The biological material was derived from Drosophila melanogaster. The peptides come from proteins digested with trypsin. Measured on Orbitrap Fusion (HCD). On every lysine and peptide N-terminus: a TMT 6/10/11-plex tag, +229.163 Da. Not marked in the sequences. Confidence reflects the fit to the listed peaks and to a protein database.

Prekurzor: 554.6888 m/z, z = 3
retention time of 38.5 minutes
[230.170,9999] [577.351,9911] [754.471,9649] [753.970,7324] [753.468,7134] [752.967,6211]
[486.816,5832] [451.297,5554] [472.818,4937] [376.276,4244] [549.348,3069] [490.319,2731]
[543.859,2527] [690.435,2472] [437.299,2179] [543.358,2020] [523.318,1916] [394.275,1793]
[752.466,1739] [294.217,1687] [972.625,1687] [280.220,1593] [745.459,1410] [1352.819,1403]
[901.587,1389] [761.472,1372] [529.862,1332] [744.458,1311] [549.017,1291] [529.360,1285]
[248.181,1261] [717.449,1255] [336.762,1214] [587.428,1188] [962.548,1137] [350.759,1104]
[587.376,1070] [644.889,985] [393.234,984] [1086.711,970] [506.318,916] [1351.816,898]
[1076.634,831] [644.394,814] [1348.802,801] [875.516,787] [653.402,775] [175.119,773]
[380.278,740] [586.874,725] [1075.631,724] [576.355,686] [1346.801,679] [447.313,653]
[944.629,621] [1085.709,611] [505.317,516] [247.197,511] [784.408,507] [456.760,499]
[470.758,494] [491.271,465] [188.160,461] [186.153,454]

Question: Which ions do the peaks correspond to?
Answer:
230.170 whole tag
294.217 b1(2+)
350.759 b2(2+)
376.276 y1
394.275 b3(2+)
451.297 b4(2+)
486.816 b5(2+)
490.319 y2
543.358 b6(2+)
543.859 b6(2+) isotope
549.017 precursor-17(3+)
577.351 y3
586.874 b7(2+)
587.428 b1
690.435 y4
761.472 y5
875.516 y6
901.587 b4
944.629 a5
962.548 y7
972.625 b5
1075.631 y8
1076.634 y8 isotope
1085.709 b6

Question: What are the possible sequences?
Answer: KLSNAISNK
Assignment confidence: very strong, 99%
Next best: none found

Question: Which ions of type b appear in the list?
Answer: b1, b2, b3, b4, b5, b6 and b7.

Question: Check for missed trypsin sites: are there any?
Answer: 1 in total, after K1.